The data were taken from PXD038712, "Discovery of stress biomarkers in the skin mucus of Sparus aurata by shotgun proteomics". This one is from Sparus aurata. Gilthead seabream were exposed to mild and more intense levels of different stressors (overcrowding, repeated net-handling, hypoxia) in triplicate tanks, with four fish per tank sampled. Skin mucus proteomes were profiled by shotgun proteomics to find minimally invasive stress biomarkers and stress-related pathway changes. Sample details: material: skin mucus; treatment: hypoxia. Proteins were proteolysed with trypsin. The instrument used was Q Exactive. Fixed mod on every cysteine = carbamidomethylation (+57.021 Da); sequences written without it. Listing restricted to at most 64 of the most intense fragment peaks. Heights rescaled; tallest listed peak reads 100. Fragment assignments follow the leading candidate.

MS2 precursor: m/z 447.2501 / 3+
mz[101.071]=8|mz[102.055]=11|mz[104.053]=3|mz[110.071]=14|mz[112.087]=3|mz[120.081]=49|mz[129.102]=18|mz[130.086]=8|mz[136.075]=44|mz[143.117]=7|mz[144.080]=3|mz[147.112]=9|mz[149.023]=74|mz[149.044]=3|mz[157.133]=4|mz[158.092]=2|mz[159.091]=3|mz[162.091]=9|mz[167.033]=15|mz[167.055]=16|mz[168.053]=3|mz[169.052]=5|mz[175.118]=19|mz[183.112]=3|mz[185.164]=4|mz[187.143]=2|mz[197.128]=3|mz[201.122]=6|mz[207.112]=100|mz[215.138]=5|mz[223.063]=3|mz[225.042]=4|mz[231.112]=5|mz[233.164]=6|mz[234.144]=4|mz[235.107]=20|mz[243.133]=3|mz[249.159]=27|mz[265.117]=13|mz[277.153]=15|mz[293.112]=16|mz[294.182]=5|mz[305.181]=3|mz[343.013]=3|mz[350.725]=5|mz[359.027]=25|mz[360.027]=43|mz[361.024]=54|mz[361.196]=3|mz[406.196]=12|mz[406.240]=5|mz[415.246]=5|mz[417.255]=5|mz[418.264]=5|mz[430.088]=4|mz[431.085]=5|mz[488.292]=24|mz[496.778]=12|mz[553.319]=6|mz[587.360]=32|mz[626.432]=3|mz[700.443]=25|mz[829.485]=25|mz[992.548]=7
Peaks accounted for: 175.118 = y1 +R; 417.255 = y3 +NK; 488.292 = y4 +A; 587.360 = y5 +V; 294.182 = y5^2; 700.443 = y6 +I; 350.725 = y6^2; 829.485 = y7 +E; 415.246 = y7^2; 992.548 = y8 +Y; 496.778 = y8^2; 553.319 = y9^2 +L; 235.107 = b2 +SF; 158.092 = y1-17; 406.240 = y7-18^2; 207.112 = a2; 215.138 = EI-28 internal; 243.133 = EI internal; 249.159 = LY-28 internal; 265.117 = YE-28 internal; 277.153 = LY internal; 293.112 = YE internal; 406.196 = LYE internal; 102.055 = immonium E; 112.087 = immonium R-17; 120.081 = immonium F; 136.075 = immonium Y
Top hit: SFLYEIVANKR
Certainty: secure, 99%
Mods: none | Share of listed intensity explained: 56% | Neutral mass: 1338.728 Da | Order not shown by the fragments: S1-F2, N9-K10